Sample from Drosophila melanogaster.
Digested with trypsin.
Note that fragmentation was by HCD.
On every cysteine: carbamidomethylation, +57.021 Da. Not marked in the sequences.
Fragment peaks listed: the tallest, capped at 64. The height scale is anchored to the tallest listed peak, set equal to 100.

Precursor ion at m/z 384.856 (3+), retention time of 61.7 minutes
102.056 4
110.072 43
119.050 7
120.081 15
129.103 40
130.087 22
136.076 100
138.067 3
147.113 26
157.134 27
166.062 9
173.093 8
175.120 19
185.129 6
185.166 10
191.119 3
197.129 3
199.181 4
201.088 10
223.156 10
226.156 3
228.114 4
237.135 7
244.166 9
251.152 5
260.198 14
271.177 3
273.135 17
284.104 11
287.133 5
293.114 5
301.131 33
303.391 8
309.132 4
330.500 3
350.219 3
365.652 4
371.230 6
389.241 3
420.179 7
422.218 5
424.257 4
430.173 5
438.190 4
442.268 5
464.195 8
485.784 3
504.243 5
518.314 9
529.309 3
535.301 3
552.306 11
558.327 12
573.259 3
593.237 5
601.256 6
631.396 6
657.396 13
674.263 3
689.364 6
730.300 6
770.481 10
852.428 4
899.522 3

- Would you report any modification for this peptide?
  No modifications to list.

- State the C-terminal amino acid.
  Lysine, symbol K.

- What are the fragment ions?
  147.113,y1 +K
260.198,y2 +L
389.241,y3 +E
552.306,y4 +Y
689.364,y5 +H
852.428,y6 +Y
330.500,y7+++ +H
301.131,b2 +YH
464.195,b3 +Y
601.256,b4 +H
129.103,y1-H2O
130.087,y1-NH3
371.230,y3-H2O
273.135,a2
573.259,a4
293.114,internal YE
430.173,internal HYE
438.190,internal HYH
593.237,internal YHYE
102.056,imm(E)
110.072,imm(H)
136.076,imm(Y)

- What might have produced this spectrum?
  YHYHYELK 99%
Apparently also in the isolation window: NHGIILGDANK, 3+, precursor 384.55. Ions: b3 309.132, b4 422.218, y5 504.243, b5 535.301